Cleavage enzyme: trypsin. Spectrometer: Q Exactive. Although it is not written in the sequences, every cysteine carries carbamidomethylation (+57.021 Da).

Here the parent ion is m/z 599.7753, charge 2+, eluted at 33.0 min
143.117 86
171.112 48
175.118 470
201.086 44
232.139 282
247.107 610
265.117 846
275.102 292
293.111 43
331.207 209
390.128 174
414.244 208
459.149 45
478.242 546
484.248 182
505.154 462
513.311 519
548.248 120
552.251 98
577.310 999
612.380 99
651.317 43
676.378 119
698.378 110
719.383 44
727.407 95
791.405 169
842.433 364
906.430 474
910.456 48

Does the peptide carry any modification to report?
Yes, namely oxidation on M7.

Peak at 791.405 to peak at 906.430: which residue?
The distance between the peaks is 115.025, which fits the residue mass of aspartate (D), 115.027.

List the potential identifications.
1. EYDDVVM(+15.99)VGR	99%

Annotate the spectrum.
577.310  y5
265.117  a2
478.242  y4
513.311  y5-CH4SO
906.430  y8
175.118  y1
505.154  b4-H2O
842.433  y8-CH4SO
275.102  b2-H2O
232.139  y2
331.207  y3
414.244  y4-CH4SO
390.128  b3-H2O
791.405  y7
676.378  y6
612.380  y6-CH4SO
727.407  y7-CH4SO
293.111  b2